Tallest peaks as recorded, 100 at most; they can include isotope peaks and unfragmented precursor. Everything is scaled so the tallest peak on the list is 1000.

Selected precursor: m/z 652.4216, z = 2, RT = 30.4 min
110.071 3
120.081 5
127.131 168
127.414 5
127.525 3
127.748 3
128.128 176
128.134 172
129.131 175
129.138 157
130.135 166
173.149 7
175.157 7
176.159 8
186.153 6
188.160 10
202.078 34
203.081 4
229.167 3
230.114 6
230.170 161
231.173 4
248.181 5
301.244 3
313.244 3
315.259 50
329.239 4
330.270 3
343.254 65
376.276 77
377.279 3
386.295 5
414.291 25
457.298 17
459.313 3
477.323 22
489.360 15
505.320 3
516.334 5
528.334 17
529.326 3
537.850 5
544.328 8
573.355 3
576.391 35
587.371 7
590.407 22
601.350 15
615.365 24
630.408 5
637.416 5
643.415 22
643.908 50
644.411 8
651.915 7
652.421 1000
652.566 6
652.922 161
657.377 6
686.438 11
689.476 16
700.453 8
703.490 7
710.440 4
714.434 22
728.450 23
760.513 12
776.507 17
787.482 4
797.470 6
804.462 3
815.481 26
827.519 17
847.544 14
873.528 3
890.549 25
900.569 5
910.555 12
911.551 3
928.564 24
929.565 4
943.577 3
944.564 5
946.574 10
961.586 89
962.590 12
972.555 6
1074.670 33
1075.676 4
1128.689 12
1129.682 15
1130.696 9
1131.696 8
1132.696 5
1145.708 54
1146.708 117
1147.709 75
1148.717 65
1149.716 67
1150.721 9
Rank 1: (+229.16)-IANSLSIK(+229.16)
How sure: 99%
Modified residues: a TMT 6/10/11-plex tag on the N-terminus and a TMT 6/10/11-plex tag on K8
Mass error: +0.7 ppm
Intensity explained: 78%
Cleavages seen: 7 of 7
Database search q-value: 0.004
Annotated peaks: 127.131 -> reporter ion; 128.128 -> reporter ion; 128.134 -> reporter ion; 129.131 -> reporter ion; 129.138 -> reporter ion; 130.135 -> reporter ion; 230.170 -> whole tag; 231.173 -> whole tag 13C; 315.259 -> a(1); 343.254 -> b(1); 376.276 -> y(1); 377.279 -> y(1) 13C; 386.295 -> a(2); 414.291 -> b(2); 489.360 -> y(2); 528.334 -> b(3); 576.391 -> y(3); 587.371 -> a(4); 615.365 -> b(4); 643.415 -> p-H2O²⁺; 643.908 -> p-NH3²⁺; 644.411 -> p-NH3²⁺ 13C; 652.421 -> p²⁺; 652.922 -> p²⁺ 13C; 689.476 -> y(4); 700.453 -> a(5); 710.440 -> b(5)-H2O; 728.450 -> b(5); 776.507 -> y(5); 787.482 -> a(6); 797.470 -> b(6)-H2O; 815.481 -> b(6); 873.528 -> y(6)-NH3; 890.549 -> y(6); 900.569 -> a(7); 910.555 -> b(7)-H2O; 911.551 -> b(7)-H2O 13C; 928.564 -> b(7); 929.565 -> b(7) 13C; 943.577 -> y(7)-H2O; 944.564 -> y(7)-NH3; 961.586 -> y(7); 962.590 -> y(7) 13C

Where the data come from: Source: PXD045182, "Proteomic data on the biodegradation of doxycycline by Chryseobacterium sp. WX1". organism=Chryseobacterium sp. P567. Experimental condition: strain: WX1; material: cells; time: 24 h; medium: doxycycline degradation medium. The protease used was trypsin. Spectra were acquired by HCD fragmentation; the instrument was Orbitrap Exploris 480.